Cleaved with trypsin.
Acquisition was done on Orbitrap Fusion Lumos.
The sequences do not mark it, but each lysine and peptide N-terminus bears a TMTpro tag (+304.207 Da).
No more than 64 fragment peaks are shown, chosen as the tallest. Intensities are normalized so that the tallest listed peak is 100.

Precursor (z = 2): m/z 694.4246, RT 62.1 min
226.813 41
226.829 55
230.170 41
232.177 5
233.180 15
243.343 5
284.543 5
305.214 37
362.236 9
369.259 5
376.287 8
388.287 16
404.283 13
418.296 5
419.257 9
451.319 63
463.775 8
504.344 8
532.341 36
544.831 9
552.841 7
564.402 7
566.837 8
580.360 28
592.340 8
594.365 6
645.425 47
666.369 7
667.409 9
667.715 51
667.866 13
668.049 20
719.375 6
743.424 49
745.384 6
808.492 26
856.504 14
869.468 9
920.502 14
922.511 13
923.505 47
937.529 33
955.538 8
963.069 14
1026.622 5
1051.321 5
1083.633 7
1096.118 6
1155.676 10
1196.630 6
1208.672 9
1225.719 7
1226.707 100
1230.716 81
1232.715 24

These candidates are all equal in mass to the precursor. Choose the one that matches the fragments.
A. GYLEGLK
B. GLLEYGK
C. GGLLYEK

C (GGLLYEK).

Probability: 99%
Assigned peaks:
- 305.214: whole tag
- 362.236: b1
- 419.257: b2
- 451.319: y1
- 504.344: a3
- 532.341: b3
- 580.360: y2
- 645.425: b4
- 743.424: y3
- 808.492: b5
- 856.504: y4
- 937.529: b6
- 1026.622: y6